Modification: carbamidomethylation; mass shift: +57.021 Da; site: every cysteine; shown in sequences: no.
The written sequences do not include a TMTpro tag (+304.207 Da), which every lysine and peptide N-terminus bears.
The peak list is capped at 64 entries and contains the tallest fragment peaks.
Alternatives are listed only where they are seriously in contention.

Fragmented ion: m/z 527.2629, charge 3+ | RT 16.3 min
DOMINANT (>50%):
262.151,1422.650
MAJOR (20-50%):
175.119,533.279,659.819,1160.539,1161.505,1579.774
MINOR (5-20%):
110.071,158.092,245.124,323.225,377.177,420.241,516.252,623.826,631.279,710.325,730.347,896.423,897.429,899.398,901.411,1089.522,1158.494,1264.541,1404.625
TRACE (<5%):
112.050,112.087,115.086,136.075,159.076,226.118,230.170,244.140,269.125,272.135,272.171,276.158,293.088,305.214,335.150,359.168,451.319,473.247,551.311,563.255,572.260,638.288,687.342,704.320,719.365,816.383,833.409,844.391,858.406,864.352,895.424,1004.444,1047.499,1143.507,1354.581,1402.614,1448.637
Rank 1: DNQGNVDRDSR, probability 99%
Mods: only the fixed ones; Chemical formula: C55[13C]7H103N21[15N]2O25; Theoretical neutral mass: 1578.7671 Da; Error: -0.1 ppm; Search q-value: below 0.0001; Taxon: Mus musculus; Precursor neutral mass: 1578.767 Da
Assigned peaks:
  175.119 y1
  262.151 y2
  377.177 y3
  533.279 y4
  1160.539 y10
  420.241 b1
  719.365 b4
  833.409 b5
  1047.499 b7
  659.819 b9++
  158.092 y1-NH3
  244.140 y2-H2O
  245.124 y2-NH3
  359.168 y3-H2O
  516.252 y4-NH3
  631.279 y5-NH3
  730.347 y6-NH3
  844.391 y7-NH3
  901.411 y8-NH3
  1143.507 y10-NH3
  572.260 y10-NH3++
  816.383 b5-NH3
  1579.774 prec
  272.135 internal-DR
  112.087 R-NH3 immonium
  305.214 cleaved tag

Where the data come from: Source organism: Mus musculus. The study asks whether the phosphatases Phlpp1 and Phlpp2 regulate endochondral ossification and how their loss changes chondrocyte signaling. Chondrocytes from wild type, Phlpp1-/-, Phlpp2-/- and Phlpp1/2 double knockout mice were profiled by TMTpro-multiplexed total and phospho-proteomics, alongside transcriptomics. Conditions of this sample: material: chondrocytes; extract: total protein (unenriched); fraction: 06. Proteolysis: trypsin. The instrument was Orbitrap Fusion Lumos.